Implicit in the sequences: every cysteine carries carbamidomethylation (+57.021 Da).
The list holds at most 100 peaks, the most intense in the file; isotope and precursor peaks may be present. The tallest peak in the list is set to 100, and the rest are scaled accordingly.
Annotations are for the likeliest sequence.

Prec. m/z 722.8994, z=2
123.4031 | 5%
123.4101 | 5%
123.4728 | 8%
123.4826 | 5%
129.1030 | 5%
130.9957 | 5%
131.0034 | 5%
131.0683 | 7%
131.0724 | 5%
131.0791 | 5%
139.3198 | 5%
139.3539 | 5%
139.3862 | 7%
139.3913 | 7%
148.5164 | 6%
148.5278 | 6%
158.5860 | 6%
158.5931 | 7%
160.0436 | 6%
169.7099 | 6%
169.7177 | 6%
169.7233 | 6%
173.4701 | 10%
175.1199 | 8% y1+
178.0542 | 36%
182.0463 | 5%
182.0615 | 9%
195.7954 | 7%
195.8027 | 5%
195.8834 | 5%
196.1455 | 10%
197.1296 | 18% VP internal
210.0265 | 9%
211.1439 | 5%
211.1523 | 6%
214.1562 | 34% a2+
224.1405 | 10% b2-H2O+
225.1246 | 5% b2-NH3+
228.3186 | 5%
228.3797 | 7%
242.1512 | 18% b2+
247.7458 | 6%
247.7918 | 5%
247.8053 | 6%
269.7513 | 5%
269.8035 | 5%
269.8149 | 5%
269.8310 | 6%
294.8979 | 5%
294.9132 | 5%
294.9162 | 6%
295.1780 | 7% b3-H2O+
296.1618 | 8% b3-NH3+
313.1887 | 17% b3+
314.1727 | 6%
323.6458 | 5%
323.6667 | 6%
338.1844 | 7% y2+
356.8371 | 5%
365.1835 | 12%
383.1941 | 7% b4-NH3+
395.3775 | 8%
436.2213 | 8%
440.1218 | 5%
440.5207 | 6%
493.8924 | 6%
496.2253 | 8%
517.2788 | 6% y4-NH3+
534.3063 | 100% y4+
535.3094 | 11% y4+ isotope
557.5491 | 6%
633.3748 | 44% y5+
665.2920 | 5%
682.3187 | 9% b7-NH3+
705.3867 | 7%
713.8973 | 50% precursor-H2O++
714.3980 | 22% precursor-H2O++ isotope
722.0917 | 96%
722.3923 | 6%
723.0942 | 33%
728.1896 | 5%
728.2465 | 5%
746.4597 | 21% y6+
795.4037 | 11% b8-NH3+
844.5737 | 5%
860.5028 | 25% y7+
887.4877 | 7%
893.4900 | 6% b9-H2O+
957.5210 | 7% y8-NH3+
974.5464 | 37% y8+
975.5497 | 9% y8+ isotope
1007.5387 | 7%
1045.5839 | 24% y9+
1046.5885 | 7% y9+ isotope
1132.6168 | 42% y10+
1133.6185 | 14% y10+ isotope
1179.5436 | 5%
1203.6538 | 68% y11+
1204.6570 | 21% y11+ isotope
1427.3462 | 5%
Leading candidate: QLASANNIVPVYR
Chance of being right: 99%
Formula: C64H105N19O19; Theoretical neutral mass: 1443.7834 Da; Mass error: +0.6 ppm; Matched intensity: 54%; Backbone bonds with an ion: 10 of 12; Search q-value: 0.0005; Source protein: Anthranilate synthase component 1 (trpE, Q1PZV4); Organism: Kuenenia stuttgartiensis; Order not fixed by the main ion series: Q1-L2, P10-V11

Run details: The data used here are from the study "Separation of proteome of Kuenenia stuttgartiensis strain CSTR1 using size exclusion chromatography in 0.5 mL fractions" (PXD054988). In terms of species, the sample is from Candidatus Kuenenia stuttgartensis. Cell extract of the anammox bacterium Kuenenia stuttgartiensis strain CSTR1 was separated by size exclusion chromatography into 0.5 mL fractions. Each fraction and the crude extract were analysed by shotgun proteomics to map protein elution profiles. Sample conditions: run type: fraction series; strain: CSTR1; material: cell extract; extract: size exclusion fraction F17 (0.5 mL); fraction: F17. Proteolysis was carried out with trypsin. Spectra were recorded on Orbitrap Fusion using HCD fragmentation.